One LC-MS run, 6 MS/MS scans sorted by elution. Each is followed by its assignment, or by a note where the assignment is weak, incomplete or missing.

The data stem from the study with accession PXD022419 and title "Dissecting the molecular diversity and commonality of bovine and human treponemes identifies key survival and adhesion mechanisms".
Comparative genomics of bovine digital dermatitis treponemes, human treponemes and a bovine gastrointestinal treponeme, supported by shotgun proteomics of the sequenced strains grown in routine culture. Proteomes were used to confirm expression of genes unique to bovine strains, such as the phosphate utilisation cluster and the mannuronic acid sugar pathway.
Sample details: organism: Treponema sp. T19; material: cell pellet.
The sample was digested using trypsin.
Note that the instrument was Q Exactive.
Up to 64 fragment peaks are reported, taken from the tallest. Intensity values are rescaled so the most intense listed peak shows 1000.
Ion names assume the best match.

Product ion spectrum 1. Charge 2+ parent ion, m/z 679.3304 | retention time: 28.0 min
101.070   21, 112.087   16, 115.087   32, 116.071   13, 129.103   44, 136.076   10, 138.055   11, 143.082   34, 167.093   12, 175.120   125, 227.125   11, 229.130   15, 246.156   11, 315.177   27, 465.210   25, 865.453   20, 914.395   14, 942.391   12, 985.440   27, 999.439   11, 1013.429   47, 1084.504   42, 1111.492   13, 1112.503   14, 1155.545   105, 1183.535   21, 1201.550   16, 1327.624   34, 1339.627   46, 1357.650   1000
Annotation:
1357.650 → prec
175.120 → y1
1155.545 → a12
1013.429 → b10
1084.504 → a11
143.082 → b2
115.087 → a2
985.440 → a10
1183.535 → b12
101.070 → immonium Q
865.453 → y8
112.087 → immonium R-NH3
229.130 → y2-NH3
1112.503 → b11
914.395 → a9
942.391 → b9
246.156 → y2
136.076 → immonium Y
Sequences that fit:
#1 AAAQEQYSAAVAR with a sodium ion in place of a proton (+21.982 Da) (unlocalised): 90%

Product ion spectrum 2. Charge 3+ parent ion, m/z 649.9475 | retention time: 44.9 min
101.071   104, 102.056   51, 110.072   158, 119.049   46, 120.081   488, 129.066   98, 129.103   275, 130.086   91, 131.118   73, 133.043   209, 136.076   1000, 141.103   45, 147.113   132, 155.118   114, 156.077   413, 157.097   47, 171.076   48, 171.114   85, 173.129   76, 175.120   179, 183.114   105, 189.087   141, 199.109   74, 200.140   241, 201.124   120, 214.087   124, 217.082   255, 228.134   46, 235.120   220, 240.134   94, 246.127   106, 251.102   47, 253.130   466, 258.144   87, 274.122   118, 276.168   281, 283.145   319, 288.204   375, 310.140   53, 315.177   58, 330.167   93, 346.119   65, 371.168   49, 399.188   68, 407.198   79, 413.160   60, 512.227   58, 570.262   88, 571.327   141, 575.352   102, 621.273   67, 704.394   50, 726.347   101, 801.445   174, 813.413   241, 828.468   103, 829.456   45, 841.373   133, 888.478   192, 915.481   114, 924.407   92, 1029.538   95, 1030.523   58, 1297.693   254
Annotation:
253.130 → y2
156.077 → y1
217.082 → b2
235.120 → y2-H2O
133.043 → immonium C(cam)
110.072 → immonium H
189.087 → a2
101.071 → immonium Q
330.167 → b3
413.160 → y3
512.227 → y4
102.056 → immonium E
Sequences that fit:
#1 SELC[+57.0215]IQC[+57.0215]GQC[+57.0215]TVVC[+57.0215]PH: 85%
#2 anything else: 15%
Order not shown by the fragments: S1-E2, C4-V12

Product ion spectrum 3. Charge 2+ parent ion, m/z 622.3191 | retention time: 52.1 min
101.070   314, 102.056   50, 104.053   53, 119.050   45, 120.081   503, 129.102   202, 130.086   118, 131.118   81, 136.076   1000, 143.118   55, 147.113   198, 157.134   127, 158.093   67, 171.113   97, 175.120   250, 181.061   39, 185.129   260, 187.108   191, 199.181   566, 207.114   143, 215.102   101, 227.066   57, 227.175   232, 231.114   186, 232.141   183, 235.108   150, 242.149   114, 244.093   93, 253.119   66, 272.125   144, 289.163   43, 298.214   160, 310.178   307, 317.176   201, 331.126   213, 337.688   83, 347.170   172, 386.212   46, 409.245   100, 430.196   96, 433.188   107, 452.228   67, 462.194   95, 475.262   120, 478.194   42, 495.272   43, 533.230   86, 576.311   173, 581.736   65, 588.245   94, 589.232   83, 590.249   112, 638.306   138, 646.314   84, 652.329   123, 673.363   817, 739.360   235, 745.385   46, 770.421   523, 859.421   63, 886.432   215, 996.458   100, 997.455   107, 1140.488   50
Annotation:
175.120 → y1
187.108 → a2
232.141 → y2
347.170 → y3
272.125 → b3
652.329 → b7-NH3
215.102 → b2
462.194 → y4
646.314 → y6
158.093 → y1-NH3
859.421 → y8
745.385 → y7
Sequences that fit:
#1 DVGLNVALN[+0.9840]DGR: 90%
Order not shown by the fragments: D1-V2, A7-L8

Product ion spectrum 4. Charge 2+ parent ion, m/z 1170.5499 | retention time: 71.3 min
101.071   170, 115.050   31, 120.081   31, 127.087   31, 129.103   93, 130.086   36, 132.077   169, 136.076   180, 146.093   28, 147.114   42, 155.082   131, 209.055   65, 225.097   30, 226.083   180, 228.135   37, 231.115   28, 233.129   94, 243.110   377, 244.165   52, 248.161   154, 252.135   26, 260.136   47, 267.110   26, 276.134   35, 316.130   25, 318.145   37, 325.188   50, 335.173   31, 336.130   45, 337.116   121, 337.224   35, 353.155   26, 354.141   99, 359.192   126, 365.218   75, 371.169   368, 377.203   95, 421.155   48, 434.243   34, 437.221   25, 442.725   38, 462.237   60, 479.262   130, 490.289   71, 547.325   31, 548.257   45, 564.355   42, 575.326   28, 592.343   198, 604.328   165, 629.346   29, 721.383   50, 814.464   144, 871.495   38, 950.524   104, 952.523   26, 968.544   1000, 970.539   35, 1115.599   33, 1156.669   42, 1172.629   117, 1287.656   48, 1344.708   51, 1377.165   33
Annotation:
243.110 → b2
371.169 → b3
226.083 → b2-NH3
101.071 → immonium Q
604.328 → y5
354.141 → b3-NH3
129.103 → y1-H2O
462.237 → internal-VFQS
147.114 → y1
130.086 → y1-NH3
120.081 → immonium F
225.097 → b2-H2O
353.155 → b3-H2O
Sequences that fit:
#1 NQQFNWHGDFVFQSEKEAK selected as M+1: 50%
#2 anything else: 50%

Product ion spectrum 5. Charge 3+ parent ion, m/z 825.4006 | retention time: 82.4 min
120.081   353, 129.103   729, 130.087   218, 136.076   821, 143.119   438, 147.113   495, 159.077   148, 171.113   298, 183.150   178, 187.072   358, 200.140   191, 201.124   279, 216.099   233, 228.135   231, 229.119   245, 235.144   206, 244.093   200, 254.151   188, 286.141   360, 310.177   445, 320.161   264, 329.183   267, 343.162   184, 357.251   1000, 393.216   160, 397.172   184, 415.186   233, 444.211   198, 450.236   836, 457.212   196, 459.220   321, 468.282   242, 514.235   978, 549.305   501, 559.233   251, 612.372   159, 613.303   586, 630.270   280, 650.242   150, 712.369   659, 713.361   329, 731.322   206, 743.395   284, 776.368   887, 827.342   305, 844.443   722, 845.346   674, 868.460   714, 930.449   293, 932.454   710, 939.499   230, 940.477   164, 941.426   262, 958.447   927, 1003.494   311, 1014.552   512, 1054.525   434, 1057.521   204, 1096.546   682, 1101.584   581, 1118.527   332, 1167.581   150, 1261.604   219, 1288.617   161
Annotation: -
Sequences that fit: no peptide assigned

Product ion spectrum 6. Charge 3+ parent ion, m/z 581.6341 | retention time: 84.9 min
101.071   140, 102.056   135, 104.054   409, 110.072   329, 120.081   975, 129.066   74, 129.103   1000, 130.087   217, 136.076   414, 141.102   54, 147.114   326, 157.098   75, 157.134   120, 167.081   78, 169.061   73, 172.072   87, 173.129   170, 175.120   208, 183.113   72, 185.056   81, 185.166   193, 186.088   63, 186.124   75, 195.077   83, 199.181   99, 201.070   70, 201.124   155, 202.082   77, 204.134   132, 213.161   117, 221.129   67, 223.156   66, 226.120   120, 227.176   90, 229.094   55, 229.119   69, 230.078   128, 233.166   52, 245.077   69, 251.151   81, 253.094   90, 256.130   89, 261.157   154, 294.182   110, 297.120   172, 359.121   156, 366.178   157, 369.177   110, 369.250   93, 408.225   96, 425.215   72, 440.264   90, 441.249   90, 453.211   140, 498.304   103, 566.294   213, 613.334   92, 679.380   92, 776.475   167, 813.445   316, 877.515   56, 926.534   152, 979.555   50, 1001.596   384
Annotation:
129.103 → y1-H2O
104.054 → immonium M
110.072 → immonium H
147.114 → y1
813.445 → y7
130.087 → y1-NH3
926.534 → y8
102.056 → immonium E
498.304 → y4
613.334 → y5
Sequences that fit:
#1 MNNDEVILSLDHITK selected as M+1: 90%
Order not shown by the fragments: M1-I7, S9-L10, H12-T14